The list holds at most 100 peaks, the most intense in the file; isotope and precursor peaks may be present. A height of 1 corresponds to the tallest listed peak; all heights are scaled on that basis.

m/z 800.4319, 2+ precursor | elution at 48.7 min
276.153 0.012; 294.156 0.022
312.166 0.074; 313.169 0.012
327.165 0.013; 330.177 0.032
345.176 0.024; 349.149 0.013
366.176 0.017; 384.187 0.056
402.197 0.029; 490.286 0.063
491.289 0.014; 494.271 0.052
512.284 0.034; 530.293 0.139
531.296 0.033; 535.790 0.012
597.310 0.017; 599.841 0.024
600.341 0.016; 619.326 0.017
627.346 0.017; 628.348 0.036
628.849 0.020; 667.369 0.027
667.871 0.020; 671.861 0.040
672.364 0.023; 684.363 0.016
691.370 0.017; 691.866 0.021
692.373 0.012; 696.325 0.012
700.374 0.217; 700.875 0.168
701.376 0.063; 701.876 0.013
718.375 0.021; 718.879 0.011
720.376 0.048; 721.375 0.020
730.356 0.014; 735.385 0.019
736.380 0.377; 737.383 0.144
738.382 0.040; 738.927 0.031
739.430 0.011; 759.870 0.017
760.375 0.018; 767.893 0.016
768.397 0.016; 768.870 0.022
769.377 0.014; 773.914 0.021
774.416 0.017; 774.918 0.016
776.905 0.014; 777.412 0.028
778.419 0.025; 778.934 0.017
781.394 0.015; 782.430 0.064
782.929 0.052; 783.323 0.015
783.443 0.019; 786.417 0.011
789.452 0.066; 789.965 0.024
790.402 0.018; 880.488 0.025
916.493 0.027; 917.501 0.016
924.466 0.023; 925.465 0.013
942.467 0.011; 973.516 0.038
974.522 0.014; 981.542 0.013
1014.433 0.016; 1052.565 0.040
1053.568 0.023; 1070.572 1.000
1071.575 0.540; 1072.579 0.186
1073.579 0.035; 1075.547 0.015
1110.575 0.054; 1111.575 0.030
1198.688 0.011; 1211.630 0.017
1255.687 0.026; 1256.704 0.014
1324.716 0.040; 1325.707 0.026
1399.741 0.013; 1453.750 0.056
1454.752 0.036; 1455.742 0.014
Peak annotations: 276.153 is y2 | 490.286 is y4 | 619.326 is y5 | 720.376 is y6 | 916.493 is y8 | 973.516 is y9 | 1070.572 is y10 | 535.790 is y10++ | 599.841 is y11++ | 1255.687 is y12 | 628.348 is y12++ | 671.861 is y13++ | 1399.741 is y14 | 700.374 is y14++ | 345.176 is b4 | 402.197 is b5 | 530.293 is b6 | 627.346 is b7 | 684.363 is b8 | 880.488 is b10 | 981.542 is b11 | 1110.575 is b12 | 1211.630 is b13 | 1324.716 is b14 | 1453.750 is b15 | 1052.565 is y10-H2O | 691.370 is y14-H2O++ | 691.866 is y14-NH3++ | 327.165 is b4-H2O | 384.187 is b5-H2O | 512.284 is b6-H2O | 597.310 is b13-H2O++ | 718.375 is b15-H2O++ | 330.177 is internal-GSGK | 491.289 is y4 isotope | 531.296 is b6 isotope | 600.341 is y11++ isotope | 628.849 is y12++ isotope | 672.364 is y13++ isotope | 692.373 is y14-NH3++ isotope | 700.875 is y14++ isotope | 701.376 is y14++ 2nd isotope | 701.876 is y14++ 3rd isotope | 718.879 is b15-H2O++ isotope | 721.375 is y6 isotope | 917.501 is y8 isotope | 974.522 is y9 isotope | 1053.568 is y10-H2O isotope | 1071.575 is y10 isotope | 1072.579 is y10 2nd isotope | 1073.579 is y10 3rd isotope | 1111.575 is b12 isotope | 1454.752 is b15 isotope
Match: SIGSGKPGPVTQ(deam)TLQ(deam)K
Posterior probability: 99%
Alternative assignments: none found
Chemical formula: C69H118N18O25
Calculated mass: 1598.8516 Da
Error: -1.4 ppm
Explained intensity: 69%
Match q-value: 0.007
Observed mass: 1598.849 Da

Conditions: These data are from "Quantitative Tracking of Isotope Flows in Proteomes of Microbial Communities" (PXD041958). Recorded for this sample: organism: acid mine drainage microbial community; material: biofilm; time: time point 0; setting: laboratory bioreactor, 40 °C, aerobic. Proteolysis was carried out with trypsin. The fragmentation method was CID, and the measurements were made on LTQ Orbitrap Velos.